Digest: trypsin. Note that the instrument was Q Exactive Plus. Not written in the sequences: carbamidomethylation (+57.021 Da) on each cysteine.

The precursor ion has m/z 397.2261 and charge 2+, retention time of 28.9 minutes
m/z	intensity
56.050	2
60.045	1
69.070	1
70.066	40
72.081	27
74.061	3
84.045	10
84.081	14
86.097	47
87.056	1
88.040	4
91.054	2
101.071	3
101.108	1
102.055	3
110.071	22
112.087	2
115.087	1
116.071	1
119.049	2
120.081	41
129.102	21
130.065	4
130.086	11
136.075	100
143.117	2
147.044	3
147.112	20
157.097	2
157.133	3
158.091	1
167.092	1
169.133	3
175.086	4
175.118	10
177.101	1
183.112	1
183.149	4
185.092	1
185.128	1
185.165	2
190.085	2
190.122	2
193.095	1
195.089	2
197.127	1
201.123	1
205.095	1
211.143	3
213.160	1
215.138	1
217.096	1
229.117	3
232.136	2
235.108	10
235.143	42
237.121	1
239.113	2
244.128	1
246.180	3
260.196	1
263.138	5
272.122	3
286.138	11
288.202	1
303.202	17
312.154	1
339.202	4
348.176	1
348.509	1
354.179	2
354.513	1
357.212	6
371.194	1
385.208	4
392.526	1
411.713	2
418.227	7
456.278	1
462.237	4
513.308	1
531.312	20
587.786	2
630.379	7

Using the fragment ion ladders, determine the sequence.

A precursor at m/z 397.2261 with charge 2+ means a neutral mass of 792.438 Da.

y series, read from the C-terminus, beginning at water plus a proton (19.018):
y1 147.112: +128.094 = K
y2 246.180: +99.068 = V
y3 303.202: +57.022 = G
y4 418.227: +115.025 = D
y5 531.312: +113.085 = L/I
y6 630.379: +99.067 = V
End of the y ladder to MH+: 163.07 = Y

YVLDGVK matches; calculated mass 792.438 Da. The ladders do not distinguish L from I.

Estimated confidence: 99%
Peaks accounted for: {"immonium V": 72.081, "immonium K-NH3": 84.081, "immonium L/I": 86.097, "immonium D": 88.040, "immonium K": 101.108, "y1-H2O": 129.102, "y1-NH3": 130.086, "immonium Y": 136.075, "y1": 147.112, "internal GV": 157.097, "internal VL-CO": 185.165, "internal LD-CO": 201.123, "internal VL": 213.160, "internal LD": 229.117, "a2": 235.143, "y2": 246.180, "b2": 263.138, "internal DGV": 272.122, "internal LDG": 286.138, "y3": 303.202, "internal VLDG": 385.208, "y4": 418.227, "y5": 531.312, "y6": 630.379}